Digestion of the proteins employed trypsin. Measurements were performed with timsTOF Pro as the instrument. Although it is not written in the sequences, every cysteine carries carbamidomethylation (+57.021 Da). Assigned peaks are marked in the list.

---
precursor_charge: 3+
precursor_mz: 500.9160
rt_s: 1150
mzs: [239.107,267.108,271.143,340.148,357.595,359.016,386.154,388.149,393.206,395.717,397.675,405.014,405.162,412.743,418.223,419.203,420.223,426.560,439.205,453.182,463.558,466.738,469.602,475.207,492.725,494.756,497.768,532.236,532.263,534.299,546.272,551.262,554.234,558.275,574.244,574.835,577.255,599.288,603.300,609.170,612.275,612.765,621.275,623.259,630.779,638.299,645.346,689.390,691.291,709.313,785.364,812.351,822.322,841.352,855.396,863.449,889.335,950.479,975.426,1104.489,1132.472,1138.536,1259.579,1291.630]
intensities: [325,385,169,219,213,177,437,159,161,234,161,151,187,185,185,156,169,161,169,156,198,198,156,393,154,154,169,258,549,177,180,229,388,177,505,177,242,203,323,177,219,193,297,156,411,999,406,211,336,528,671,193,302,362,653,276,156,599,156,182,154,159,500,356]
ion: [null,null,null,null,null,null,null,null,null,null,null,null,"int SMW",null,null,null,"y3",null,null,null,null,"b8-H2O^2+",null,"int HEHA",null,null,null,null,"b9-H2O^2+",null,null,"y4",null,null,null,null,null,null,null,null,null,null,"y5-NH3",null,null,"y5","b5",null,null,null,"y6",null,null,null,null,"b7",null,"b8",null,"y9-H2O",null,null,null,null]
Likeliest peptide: LKHEHAFSMWSK
Match probability: 99%
Next best: -
PTMs: none; Formula: C69H101N19O17S; Monoisotopic mass: 1499.7344 Da; Precursor error: -5.4 ppm; Share of listed intensity explained: 29%; Cleavages seen: 5 of 11; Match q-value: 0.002; Observed mass: 1499.726 Da